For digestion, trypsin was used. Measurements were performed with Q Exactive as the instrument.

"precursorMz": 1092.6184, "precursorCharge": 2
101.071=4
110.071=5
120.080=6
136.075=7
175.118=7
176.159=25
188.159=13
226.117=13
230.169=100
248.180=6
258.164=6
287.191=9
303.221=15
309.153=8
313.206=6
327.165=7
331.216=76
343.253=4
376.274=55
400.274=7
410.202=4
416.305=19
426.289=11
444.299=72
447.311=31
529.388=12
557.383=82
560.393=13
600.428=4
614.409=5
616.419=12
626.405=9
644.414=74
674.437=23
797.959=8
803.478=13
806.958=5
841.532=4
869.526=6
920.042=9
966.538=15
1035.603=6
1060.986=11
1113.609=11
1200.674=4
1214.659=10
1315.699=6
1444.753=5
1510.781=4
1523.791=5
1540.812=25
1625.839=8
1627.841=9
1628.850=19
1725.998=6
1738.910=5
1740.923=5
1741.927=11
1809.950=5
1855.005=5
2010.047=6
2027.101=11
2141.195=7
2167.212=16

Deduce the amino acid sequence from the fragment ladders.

Precursor m/z 1092.6184, charge 2+, neutral mass 2183.222 Da.

y series (read from the C-terminus; start 19.018, water plus a proton):
y1 376.274: +357.256 = K(+229.16)
y2 447.311: +71.037 = A
y3 560.393: +113.082 = L/I
y4 674.437: +114.044 = N
y5 803.478: +129.041 = E
y6 966.538: +163.060 = Y
y7 1113.609: +147.071 = F
y8 1214.659: +101.050 = T
y9 1315.699: +101.040 = T
y11 1540.812: +225.113 = a gap that may be P + Q (this step gives no order)
y12 1627.841: +87.029 = S
y13 1740.923: +113.082 = L/I
Taking the last y ion from MH+ leaves 443.31 = a gap that may be L/I + T, after taking off the terminal +229.16 (this step gives no order)

Stepping through the b ions from the N-terminus, beginning from a proton (1.007):
b1 331.216: +330.209 = T with the terminal +229.16
b2 444.299: +113.083 = L/I
b3 557.383: +113.084 = L/I
b4 644.414: +87.031 = S
b6 869.526: +225.112 = a gap that may be P + Q (this step gives no order)
b 1510.781: +641.255 = an unresolved gap

Partial sequence: [+229.1629]-TLLS{225.112}TTFYENLAK[+229.1629]. L stands for leucine or isoleucine, which have the same mass.

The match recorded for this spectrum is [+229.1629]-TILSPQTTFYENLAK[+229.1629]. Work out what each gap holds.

225.112 Da is PQ, whose residues add up to 225.111.
Calculated mass 2183.224 Da; observed 2183.222 Da.

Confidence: near certain
Assigned peaks:
- y1 +K[+229.1629], 376.274
- y2 +A, 447.311
- y3 +L, 560.393
- y4 +N, 674.437
- y5 +E, 803.478
- y6 +Y, 966.538
- y7 +F, 1113.609
- y8 +T, 1214.659
- y9 +T, 1315.699
- y11 +PQ, 1540.812
- y12 +S, 1627.841
- y13 +L, 1740.923
- b1 +[+229.1629]-T, 331.216
- b2 +I, 444.299
- b3 +L, 557.383
- b4 +S, 644.414
- b6 +PQ, 869.526
- b11, 1510.781
- y11-NH3, 1523.791
- b2-H2O, 426.289
- b4-H2O, 626.405
- b9-H2O, 1200.674
- a1, 303.221
- a2, 416.305
- a3, 529.388
- a4, 616.419
- a6, 841.532
- internal-PQ, 226.117
- internal-PQT-H2O, 309.153
- internal-PQT, 327.165
- imm. Q, 101.071
- imm. F, 120.080
- imm. Y, 136.075
- cleaved tag, 230.169